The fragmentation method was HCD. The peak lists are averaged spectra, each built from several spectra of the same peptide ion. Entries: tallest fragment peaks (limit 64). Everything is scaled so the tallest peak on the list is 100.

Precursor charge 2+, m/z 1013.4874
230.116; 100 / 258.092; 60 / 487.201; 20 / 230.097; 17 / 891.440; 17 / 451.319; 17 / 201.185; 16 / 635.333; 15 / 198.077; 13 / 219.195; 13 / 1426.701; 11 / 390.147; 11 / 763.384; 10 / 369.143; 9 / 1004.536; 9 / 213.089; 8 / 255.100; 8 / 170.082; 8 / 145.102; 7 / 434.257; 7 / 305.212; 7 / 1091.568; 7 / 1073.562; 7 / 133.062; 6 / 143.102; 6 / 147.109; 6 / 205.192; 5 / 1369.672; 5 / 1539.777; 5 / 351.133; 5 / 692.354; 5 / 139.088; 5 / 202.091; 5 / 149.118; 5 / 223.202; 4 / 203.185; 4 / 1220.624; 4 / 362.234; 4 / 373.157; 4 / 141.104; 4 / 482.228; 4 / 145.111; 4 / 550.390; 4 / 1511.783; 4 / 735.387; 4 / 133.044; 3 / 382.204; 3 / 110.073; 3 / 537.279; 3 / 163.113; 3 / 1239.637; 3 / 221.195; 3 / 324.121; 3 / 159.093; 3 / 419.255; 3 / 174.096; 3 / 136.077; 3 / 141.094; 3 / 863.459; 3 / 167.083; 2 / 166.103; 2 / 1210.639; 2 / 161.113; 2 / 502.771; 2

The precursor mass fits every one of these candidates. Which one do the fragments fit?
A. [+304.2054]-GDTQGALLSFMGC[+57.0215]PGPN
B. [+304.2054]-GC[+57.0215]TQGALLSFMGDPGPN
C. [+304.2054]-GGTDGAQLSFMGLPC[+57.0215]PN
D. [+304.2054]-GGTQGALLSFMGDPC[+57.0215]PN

C, i.e. [+304.2054]-GGTDGAQLSFMGLPC[+57.0215]PN.

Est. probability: 99%
Assignments: 230.116 y2, 258.092 int(PC[+57.0215]), 487.201 y4, 230.097 int(PC[+57.0215]-28), 891.440 b7, 635.333 b4, 1426.701 b12, 390.147 y3, 763.384 b6, 1004.536 b8, 213.089 y2-17, 305.212 intact tag, 1091.568 b9, 1073.562 b9-18, 133.062 y1, 1369.672 b11, 1539.777 b13, 692.354 b5, 1220.624 b10-18, 362.234 b1, 1511.783 a13, 735.387 a6, 133.044 imm(C(cam)), 419.255 b2, 863.459 a7